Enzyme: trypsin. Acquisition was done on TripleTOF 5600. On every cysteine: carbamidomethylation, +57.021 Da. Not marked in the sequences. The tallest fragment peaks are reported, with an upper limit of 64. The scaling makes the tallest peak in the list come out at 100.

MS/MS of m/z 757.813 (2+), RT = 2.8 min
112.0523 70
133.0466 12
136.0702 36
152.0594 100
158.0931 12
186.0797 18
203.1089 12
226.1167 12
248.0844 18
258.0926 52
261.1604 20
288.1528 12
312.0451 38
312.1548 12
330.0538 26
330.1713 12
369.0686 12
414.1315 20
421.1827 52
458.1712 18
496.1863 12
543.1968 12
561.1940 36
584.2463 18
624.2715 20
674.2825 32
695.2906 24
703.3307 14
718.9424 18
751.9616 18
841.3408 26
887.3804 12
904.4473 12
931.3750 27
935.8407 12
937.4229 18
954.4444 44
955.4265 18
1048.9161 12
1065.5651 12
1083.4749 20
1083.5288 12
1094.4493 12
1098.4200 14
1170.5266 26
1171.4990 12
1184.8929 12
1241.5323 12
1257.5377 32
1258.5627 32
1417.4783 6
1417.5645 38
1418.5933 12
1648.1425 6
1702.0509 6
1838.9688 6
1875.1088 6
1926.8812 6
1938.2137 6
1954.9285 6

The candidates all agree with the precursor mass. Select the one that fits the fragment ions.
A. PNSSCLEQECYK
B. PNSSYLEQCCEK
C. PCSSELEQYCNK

C

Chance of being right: 0.99
Peak labels: b2 (258.0926); y2 (261.1604); y3 (421.1827); b5-H2O (543.1968); b5 (561.1940); y4 (584.2463); b6 (674.2825); y5-NH3 (695.2906); y6 (841.3408); b8 (931.3750); y7-NH3 (937.4229); y7 (954.4444); y8 (1083.4749); b9 (1094.4493); y9 (1170.5266); y10 (1257.5377); y11 (1417.5645)